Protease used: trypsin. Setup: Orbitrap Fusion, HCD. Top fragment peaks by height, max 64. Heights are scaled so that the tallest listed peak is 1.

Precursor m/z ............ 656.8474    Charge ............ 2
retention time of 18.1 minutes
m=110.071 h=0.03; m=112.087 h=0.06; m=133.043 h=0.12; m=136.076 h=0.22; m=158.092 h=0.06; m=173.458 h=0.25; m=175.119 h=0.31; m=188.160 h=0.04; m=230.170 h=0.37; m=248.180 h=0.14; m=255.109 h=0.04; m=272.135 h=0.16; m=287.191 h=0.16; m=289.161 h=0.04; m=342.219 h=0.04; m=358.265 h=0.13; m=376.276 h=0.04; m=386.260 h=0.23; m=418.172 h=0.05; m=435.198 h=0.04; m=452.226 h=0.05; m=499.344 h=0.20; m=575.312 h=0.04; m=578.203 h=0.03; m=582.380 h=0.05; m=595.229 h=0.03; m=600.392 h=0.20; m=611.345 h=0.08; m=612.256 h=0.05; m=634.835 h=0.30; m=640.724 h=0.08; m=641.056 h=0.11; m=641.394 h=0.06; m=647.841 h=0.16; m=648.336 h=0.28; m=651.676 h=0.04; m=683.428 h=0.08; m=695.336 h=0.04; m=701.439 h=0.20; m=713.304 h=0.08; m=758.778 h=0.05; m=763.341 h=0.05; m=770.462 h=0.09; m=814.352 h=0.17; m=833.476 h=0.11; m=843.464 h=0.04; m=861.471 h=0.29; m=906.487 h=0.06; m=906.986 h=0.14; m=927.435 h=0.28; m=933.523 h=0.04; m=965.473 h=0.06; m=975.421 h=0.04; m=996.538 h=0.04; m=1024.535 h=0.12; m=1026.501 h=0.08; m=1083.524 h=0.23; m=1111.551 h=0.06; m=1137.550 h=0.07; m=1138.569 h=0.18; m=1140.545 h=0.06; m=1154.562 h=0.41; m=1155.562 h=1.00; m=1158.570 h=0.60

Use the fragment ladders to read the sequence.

The neutral mass is 1311.680 Da for the 2+ precursor at m/z 656.8474.

y ladder as read from the C-terminus, with water plus a proton (19.018) as the base:
y1 175.119: +156.101 = R
y2 289.161: +114.042 = N
y3 452.226: +163.065 = Y
y4 612.256: +160.030 = C(+57.02)
y5 713.304: +101.048 = T
y6 814.352: +101.048 = T
y7 927.435: +113.083 = L/I
y8 1026.501: +99.066 = V
Difference between MH+ and the last y ion: 286.19 = G with the terminal +229.16

b series (read from the N-terminus; start 1.007, a proton):
b1 287.191: +286.184 = G with the terminal +229.16
b2 386.260: +99.069 = V
b3 499.344: +113.084 = L/I
b4 600.392: +101.048 = T
b5 701.439: +101.047 = T
b6 861.471: +160.032 = C(+57.02)
b7 1024.535: +163.064 = Y
b8 1138.569: +114.034 = N
Step from the last b ion to MH+ less water: 156.11 = R

Record: peptide [+229.1629]-GVLTTC[+57.0215]YNR, matched; mass 1311.681 Da, calculated. Telling L from I takes more than these masses.

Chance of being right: 99%
Fragment matches:
  230.170 whole tag
  175.119 y_1
  861.471 b_6
  648.336 precursor-NH3++
  927.435 y_7
  386.260 b_2
  136.076 imm Y
  600.392 b_4
  701.439 b_5
  499.344 b_3
  1138.569 b_8
  814.352 y_6
  272.135 y_2-NH3
  647.841 precursor-H2O++
  287.191 b_1
  358.265 a_2
  1024.535 b_7
  133.043 imm C(cam)
  833.476 a_6
  1026.501 y_8
  683.428 b_5-H2O
  713.304 y_5
  112.087 imm R-NH3
  158.092 y_1-NH3
  452.226 y_3
  582.380 b_4-H2O
  612.256 y_4
  996.538 a_7
  843.464 b_6-H2O
  435.198 y_3-NH3
  289.161 y_2
  595.229 y_4-NH3